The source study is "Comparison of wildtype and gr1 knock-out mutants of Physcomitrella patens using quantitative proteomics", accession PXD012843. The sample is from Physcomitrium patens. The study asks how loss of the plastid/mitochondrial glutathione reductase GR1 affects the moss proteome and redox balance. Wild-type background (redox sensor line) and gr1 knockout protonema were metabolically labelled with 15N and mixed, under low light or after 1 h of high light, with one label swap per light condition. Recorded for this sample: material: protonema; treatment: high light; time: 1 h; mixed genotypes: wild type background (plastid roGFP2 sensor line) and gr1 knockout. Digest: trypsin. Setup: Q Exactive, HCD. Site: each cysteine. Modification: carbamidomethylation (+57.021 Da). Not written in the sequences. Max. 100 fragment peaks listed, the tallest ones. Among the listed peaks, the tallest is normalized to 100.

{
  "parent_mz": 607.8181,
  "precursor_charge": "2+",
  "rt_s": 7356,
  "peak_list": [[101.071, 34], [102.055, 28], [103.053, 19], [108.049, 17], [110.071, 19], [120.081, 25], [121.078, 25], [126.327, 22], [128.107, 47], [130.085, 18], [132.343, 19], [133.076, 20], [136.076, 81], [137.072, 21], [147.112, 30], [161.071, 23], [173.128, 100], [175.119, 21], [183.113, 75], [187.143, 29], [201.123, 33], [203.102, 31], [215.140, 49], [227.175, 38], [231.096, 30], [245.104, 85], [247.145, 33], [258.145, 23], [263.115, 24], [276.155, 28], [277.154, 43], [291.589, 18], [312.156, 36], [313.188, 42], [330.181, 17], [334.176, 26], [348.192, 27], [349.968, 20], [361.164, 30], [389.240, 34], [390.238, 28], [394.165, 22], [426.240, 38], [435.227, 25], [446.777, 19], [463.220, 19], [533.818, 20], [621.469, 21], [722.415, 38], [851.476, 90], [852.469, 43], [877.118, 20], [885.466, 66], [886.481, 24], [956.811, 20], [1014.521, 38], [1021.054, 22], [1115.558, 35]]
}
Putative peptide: VTEYIGYLEK
Assignment confidence: 99%
Mods: none; Chemical formula: C57H87N11O18; Theoretical neutral mass: 1213.6231 Da; Share of listed intensity explained: 37%; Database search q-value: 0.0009
Ion assignments: 102.055: imm E, 130.085: y1-17, 136.076: imm Y, 147.112: y1, 173.128: a2, 183.113: b2-18, 201.123: b2, 258.145: y2-18, 276.155: y2, 312.156: b3-18, 334.176: int(YIG), 389.240: y3, 463.220: int(EYIG), 722.415: y6, 885.466: y7, 1014.521: y8, 1115.558: y9